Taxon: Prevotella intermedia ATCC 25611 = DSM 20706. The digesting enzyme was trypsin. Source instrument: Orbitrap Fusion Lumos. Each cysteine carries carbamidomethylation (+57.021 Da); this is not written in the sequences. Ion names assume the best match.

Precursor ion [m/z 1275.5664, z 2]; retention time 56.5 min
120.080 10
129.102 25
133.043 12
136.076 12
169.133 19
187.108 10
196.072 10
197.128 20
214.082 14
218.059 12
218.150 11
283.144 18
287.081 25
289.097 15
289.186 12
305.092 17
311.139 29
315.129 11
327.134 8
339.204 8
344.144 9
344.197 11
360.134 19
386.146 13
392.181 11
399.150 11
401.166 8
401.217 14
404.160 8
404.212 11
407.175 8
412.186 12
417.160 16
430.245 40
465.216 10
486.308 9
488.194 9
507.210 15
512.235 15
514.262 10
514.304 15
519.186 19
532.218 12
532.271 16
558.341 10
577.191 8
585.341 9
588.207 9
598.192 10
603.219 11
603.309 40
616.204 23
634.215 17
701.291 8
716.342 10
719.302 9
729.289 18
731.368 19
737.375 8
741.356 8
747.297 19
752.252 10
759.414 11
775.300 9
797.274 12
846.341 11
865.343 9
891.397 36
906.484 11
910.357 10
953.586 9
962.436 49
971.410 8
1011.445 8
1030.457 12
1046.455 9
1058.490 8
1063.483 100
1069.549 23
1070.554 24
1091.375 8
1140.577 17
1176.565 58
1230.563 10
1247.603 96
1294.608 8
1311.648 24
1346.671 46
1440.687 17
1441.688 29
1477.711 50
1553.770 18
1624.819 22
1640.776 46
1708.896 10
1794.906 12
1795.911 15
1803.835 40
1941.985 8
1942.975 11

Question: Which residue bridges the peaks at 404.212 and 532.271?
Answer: The gap amounts to 128.059; the matching residue is glutamine (Q) at residue mass 128.059.

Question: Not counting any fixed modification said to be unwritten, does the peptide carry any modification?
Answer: Modifications to report: none.

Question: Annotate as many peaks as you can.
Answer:
218.150,y2 +KA
289.186,y3 +A
404.212,y4 +D
532.271,y5 +Q
603.309,y6 +A
731.368,y7 +Q
891.397,y8 +C
962.436,y9 +A
1063.483,y10 +T
1176.565,y11 +I
1247.603,y12 +A
1346.671,y13 +V
1477.711,y14 +M
1640.776,y15 +Y
1803.835,y16 +Y
218.059,b2 +GC
305.092,b3 +S
404.160,b4 +V
519.186,b5 +D
634.215,b6 +D
747.297,b7 +I
910.357,b8 +Y
514.262,y5-18
1046.455,y10-17
287.081,b3-18
386.146,b4-18
616.204,b6-18
729.289,b7-18
719.302,a7
187.108,int. SV
289.097,int. CQ
315.129,int. AQD
327.134,int. YY
344.144,int. DDI
360.134,int. ACQ
392.181,int. DIY
417.160,int. SVDD
465.216,int. YMVA
488.194,int. CQAQ
507.210,int. DDIY
133.043,immonium C(cam)
136.076,immonium Y

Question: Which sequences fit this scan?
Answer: GCSVDDIYYMVAITACQAQDAKA (99%)
Looks chimeric with: YFTPVFGLAIEGNAYFSNKPWK/2 at m/z 1275.14, with b2 311.139, b3 412.186, y3 430.245, y4 558.341, y6 759.414, y7 906.484, y8 1069.549, y9 1140.577, y11 1311.648, y12 1440.687, y13 1553.770, y14 1624.819, y16 1794.906, y17 1941.985